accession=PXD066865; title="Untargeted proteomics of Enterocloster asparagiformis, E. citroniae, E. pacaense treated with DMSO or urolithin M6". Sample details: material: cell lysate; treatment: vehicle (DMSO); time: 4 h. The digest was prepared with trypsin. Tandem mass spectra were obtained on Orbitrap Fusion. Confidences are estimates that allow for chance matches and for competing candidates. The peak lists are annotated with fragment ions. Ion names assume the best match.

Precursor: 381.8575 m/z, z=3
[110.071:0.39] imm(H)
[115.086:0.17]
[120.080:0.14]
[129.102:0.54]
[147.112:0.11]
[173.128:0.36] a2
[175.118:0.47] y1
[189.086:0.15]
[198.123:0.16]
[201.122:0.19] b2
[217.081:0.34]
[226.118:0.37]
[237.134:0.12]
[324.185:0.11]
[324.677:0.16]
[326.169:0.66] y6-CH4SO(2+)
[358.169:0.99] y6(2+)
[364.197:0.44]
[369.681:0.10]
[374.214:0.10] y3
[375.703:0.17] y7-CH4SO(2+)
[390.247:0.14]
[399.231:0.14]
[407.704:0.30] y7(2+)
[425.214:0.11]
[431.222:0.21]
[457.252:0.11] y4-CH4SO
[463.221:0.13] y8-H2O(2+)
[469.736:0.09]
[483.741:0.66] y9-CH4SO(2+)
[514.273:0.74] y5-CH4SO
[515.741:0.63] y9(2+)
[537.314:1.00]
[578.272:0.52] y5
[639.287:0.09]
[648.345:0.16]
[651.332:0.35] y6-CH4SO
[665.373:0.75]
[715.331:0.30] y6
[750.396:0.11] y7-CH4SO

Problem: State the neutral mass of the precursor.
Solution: Neutral mass: 1142.551 Da; formula: (m/z − 1.00728) × 3.

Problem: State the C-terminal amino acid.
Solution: Residue: arginine (R).

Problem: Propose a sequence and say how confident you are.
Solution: LSEVHGM(ox)AQR
Est. probability: 99%

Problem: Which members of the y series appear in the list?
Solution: y1, y3, y5, y6, y7 and y9.

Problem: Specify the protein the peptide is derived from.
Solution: Indolepyruvate ferredoxin oxidoreductase beta subunit (ABID13_003270, A0A3E2VBB1, Enterocloster citroniae), residues 36 to 45; it is shared, with other genes numbering 2.

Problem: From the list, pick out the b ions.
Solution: b2.